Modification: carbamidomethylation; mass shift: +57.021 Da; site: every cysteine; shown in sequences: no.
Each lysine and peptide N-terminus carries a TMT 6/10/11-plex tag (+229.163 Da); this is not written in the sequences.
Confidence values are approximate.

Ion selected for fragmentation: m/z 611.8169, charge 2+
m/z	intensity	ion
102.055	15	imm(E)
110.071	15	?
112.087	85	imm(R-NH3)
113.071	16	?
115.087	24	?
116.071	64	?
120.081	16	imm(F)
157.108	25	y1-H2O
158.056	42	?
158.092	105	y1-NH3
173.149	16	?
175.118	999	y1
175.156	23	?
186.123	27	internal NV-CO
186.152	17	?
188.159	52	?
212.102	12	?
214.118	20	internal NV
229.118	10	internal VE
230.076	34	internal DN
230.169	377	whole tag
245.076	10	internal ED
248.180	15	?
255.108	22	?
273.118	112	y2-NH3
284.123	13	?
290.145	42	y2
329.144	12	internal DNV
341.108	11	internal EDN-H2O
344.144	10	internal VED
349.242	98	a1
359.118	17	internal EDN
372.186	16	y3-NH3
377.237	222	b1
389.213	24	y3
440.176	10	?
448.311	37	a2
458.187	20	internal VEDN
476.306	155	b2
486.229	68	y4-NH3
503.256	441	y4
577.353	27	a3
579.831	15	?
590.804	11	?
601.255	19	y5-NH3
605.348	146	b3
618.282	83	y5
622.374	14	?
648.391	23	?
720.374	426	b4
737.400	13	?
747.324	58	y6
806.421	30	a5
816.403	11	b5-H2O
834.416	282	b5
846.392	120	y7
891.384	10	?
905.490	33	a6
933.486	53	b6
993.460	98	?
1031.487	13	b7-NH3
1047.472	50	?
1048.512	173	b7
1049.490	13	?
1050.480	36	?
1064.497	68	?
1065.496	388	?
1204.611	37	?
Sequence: FVEDNVDR (secure)
Mods: only the fixed ones; Molecular formula: C50[13C]4H84N13[15N]O18; Source protein: Dolichyl-diphosphooligosaccharide--protein glycosyltransferase subunit 2 (NEMVEDRAFT_v1g245416, A7SI16); Location: 73-80; Taxon: Nematostella vectensis; Order not fixed by the main ion series: none

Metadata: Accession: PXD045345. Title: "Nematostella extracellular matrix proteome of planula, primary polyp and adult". The specimen is from Nematostella vectensis. Conditions of this sample: material: decellularized mesoglea (extracellular matrix). Digestion was done with trypsin. MS used: Q Exactive.